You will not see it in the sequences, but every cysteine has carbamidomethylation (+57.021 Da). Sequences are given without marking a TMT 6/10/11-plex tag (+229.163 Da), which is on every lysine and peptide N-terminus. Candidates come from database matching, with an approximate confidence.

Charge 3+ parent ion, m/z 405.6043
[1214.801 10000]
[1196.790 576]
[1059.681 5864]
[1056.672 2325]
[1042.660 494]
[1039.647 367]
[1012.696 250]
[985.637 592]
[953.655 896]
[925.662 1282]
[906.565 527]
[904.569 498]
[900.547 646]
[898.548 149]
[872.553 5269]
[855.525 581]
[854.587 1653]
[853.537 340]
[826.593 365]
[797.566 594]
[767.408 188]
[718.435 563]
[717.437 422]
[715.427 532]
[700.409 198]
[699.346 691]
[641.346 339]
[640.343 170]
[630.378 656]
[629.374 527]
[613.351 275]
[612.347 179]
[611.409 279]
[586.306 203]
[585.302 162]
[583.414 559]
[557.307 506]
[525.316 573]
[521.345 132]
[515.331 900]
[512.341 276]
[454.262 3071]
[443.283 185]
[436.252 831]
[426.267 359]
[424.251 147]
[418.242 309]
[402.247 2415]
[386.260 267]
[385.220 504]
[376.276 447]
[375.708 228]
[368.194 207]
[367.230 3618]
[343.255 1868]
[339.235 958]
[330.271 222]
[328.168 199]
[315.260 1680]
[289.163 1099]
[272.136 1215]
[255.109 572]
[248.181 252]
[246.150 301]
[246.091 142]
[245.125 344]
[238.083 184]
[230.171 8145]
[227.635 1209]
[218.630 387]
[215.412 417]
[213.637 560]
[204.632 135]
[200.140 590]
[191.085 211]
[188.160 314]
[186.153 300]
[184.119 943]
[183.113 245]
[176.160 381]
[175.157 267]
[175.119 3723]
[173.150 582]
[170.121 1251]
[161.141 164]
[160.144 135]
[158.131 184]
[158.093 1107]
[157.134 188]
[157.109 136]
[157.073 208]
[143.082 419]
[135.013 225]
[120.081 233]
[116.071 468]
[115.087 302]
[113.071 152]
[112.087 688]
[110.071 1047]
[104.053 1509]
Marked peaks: [(1214.801, "parent"), (230.171, "tag ion"), (872.553, "y6"), (175.119, "y1"), (343.255, "b1"), (315.260, "a1"), (854.587, "b4"), (925.662, "a5"), (158.093, "y1-NH3"), (953.655, "b5"), (112.087, "immonium R-NH3"), (797.566, "b3"), (855.525, "y6-NH3"), (826.593, "a4"), (245.125, "y2-NH3"), (418.242, "y4"), (611.409, "int PKGV"), (512.341, "int PKG"), (157.109, "y1-H2O")]
Candidate: IPKGVSR
Confidence: probable, 90%
Mods: only the fixed ones | Formula: C49[13C]8H101N13[15N]2O13 | Monoisotopic mass: 1213.7912 Da | Bonds covered: 5 of 6 | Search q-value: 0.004 | From protein: Large ribosomal subunit protein eL29 (RPL29, P47914) | Residues: 85-91 | Taxon: Homo sapiens

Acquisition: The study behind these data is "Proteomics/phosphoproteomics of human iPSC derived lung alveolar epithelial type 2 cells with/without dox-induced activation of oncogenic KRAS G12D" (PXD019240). This one is from Homo sapiens. Sample conditions: strain: iPSC line with NKX2-1 GFP and SFTPC tdTomato reporters; material: iPSC-derived alveolar epithelial type 2 cells; genotype: doxycycline-inducible KRAS G12D in AAVS1; extract: whole proteome; tmt mix: doxycycline vs vehicle. For digestion, trypsin was used. The measurements were made on Q Exactive HF-X. The software merged each recognised isotope cluster into one peak at charge 1.